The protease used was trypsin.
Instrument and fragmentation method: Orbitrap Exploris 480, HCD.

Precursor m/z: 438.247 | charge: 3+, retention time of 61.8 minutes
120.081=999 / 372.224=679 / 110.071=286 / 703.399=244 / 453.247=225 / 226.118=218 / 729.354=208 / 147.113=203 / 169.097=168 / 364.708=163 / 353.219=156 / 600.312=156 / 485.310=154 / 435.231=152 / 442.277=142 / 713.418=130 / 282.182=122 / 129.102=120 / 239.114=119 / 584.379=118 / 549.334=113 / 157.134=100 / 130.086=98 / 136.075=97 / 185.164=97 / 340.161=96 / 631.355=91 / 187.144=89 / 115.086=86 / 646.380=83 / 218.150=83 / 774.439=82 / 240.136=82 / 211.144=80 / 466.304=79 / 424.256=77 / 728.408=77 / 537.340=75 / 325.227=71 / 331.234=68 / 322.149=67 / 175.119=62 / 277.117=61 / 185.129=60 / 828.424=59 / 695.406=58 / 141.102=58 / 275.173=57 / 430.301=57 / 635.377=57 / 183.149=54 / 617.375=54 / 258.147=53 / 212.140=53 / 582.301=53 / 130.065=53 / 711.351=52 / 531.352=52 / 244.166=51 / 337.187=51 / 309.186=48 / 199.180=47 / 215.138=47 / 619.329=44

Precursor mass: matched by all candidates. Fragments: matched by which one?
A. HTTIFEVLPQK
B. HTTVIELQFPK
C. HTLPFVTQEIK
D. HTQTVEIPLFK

Answer A: HTTIFEVLPQK.

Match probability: 0.99
Peak assignments:
y1: 147.11
y2: 275.17
y3: 372.22
y4: 485.31
y5: 584.38
y6: 713.42
b2: 239.11
b3: 340.16
b4: 453.25
b5: 600.31
b6: 729.35
b7: 828.42
y1-H2O: 129.10
y1-NH3: 130.09
y2-NH3: 258.15
y6-H2O: 695.41
b3-H2O: 322.15
b4-H2O: 435.23
b5-H2O: 582.30
b6-H2O: 711.35
int(LP-CO): 183.15
int(TI-CO): 187.14
int(LP): 211.14
int(TI): 215.14
int(PQ): 226.12
int(FE): 277.12
imm(H): 110.07
imm(F): 120.08